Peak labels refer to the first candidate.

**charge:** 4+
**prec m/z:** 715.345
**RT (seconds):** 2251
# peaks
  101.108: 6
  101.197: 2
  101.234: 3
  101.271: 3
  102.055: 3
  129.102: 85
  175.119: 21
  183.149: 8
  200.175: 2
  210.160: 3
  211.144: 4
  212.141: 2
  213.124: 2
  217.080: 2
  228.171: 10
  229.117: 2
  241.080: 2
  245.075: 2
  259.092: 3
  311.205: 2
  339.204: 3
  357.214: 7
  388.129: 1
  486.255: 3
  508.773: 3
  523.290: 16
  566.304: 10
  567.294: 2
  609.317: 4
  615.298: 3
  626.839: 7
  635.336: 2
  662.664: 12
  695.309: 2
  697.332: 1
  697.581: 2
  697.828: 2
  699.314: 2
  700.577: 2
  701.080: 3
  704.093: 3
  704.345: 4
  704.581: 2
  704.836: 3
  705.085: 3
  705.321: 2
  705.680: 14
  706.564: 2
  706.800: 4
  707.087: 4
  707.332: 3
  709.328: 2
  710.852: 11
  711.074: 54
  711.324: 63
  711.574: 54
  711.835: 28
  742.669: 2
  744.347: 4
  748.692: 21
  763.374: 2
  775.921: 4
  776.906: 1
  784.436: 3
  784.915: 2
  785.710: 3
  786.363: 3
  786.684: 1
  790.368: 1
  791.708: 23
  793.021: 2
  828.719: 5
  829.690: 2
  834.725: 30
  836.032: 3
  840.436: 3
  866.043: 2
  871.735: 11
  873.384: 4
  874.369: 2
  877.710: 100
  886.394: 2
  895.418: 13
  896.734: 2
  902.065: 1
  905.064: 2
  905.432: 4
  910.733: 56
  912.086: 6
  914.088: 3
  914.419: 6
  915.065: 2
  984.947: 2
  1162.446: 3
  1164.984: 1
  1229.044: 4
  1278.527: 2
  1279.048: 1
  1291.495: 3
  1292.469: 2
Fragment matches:
- 101.108: a1
- 102.055: imm E
- 175.119: y1
- 200.175: a2
- 210.160: b2-H2O
- 211.144: b2-NH3
- 228.171: b2
- 339.204: b3-H2O
- 357.214: b3
- 486.255: b4
- 508.773: y8++
- 523.290: y13+++
- 566.304: y14+++
- 609.317: y15+++
- 615.298: b5
- 626.839: y10-NH3++
- 662.664: y16+++
- 705.680: y17+++
- 744.347: b6
- 748.692: y18+++
- 775.921: y13-NH3++
- 784.436: y13++
- 791.708: y19+++
- 834.725: y20+++
- 840.436: y14-NH3++
- 873.384: b7
- 895.418: b22+++
- 1291.495: b10
What it could be:
1. KVEEEEEC[Carbamidomethyl]EEGQIPRPRPQHPER | very strong, 99%
Modifications: carbamidomethylation on C8
Explained intensity: 28%
Backbone bonds with an ion: 11 of 22
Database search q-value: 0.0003

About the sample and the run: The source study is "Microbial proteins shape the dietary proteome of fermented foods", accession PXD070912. Bead-beating lysis in 5% SDS, S-Trap digestion with trypsin, 1 µg peptides on 75 cm PepMap C18 nanoLC, 140 min gradient, Orbitrap Exploris 480 DDA top-15. Conditions of this sample: material: tempeh; extract: SDS lysate, S-Trap tryptic peptides. Proteolytic enzyme: trypsin. Instrument: Orbitrap Exploris 480 (fragmentation by HCD).